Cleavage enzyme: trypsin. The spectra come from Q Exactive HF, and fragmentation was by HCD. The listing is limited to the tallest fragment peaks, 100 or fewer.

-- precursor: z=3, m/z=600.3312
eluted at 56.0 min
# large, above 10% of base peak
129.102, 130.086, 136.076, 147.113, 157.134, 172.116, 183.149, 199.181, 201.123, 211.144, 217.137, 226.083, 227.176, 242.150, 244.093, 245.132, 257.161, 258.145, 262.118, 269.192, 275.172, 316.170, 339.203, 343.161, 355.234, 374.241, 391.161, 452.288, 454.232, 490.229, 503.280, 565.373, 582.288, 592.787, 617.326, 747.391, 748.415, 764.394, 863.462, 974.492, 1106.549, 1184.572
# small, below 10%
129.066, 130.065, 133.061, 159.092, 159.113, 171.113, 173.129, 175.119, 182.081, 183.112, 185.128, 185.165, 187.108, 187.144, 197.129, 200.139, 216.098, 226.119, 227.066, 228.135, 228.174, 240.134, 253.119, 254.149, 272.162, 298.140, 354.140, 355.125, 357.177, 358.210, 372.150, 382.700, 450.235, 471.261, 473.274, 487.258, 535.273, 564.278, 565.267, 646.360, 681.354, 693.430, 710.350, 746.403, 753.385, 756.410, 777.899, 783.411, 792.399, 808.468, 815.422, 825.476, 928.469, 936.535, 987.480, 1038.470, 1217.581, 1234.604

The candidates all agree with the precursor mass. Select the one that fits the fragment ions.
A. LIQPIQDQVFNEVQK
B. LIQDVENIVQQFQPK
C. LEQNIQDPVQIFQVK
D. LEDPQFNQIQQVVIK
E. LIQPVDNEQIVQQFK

A, which is LIQPIQDQVFNEVQK.

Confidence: almost certain
Labelled peaks: y1-H2O 129.102; y1-NH3 130.086; y1 147.113; a2 199.181; b2 227.176; y2-H2O 257.161; y2-NH3 258.145; y2 275.172; IQP internal 339.203; DQV internal 343.161; b3 355.234; IQD internal 357.177; QDQ internal 372.150; y3 374.241; y6++ 382.700; FNE internal 391.161; b4 452.288; PIQD internal 454.232; y8-H2O++ 487.258; DQVF internal 490.229; y4 503.280; b5 565.373; PIQDQ internal 582.288; y5 617.326; PIQDQV internal 681.354; b6 693.430; y6 764.394; y13-H2O++ 777.899; y7 863.462; y8-NH3 974.492; y9 1106.549; y10-NH3 1217.581; y10 1234.604
Likely interfering peptide: MIALSVDGAASHAEWIK [z=3] - b2 245.132; b3 316.170; y5 646.360; y6 783.411; y11 1184.572